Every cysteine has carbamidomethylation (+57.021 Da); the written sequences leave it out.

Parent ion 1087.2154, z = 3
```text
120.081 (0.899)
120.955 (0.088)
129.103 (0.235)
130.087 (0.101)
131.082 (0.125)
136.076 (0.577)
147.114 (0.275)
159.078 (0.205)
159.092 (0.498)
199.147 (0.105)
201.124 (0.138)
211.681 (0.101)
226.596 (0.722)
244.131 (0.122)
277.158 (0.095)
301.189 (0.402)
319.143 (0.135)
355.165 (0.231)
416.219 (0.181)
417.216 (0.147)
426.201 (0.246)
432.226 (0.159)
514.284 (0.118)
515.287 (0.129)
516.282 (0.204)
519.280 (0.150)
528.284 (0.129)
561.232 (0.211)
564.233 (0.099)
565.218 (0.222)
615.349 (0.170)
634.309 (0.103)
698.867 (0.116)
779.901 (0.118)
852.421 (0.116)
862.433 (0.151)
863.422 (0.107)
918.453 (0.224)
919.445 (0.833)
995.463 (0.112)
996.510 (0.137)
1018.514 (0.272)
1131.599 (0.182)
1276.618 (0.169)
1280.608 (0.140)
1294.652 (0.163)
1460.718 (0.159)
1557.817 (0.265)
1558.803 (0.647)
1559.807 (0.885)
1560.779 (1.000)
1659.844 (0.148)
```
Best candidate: GFNLILSGEFDSLPEQAFYLVGN[+0.9840]IDEATAK - 85%
Calculated monoisotopic mass: 3258.5972 Da | Bonds covered: 9 of 29 | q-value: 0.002 | Source protein: ATP synthase subunit beta, chloroplastic (atpB, P19366) | Organism: Arabidopsis thaliana | Order not fixed by the main ion series: G1-N3, I5-F18, G22-I24, E26-A29
Annotation: immonium F at 120.081, y9 at 919.445, immonium Y at 136.076, y3-H2O at 301.189, y1 at 147.114, y10 at 1018.514, internal-PEQA at 426.201, y1-H2O at 129.103, internal-PEQ at 355.165, y11 at 1131.599, y12 at 1294.652, b4 at 432.226, y5 at 519.280, y2-NH3 at 201.124, b3 at 319.143, b5-NH3 at 528.284, internal-ATA at 244.131, y6 at 634.309, y1-NH3 at 130.087

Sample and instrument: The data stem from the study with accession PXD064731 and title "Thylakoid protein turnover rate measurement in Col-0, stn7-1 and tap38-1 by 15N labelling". The biological material was derived from Arabidopsis thaliana. The sample: strain: Col-0; genotype: wild type; treatment: 15N metabolic labelling. enzyme=trypsin. Acquisition: HCD on Orbitrap Exploris 240.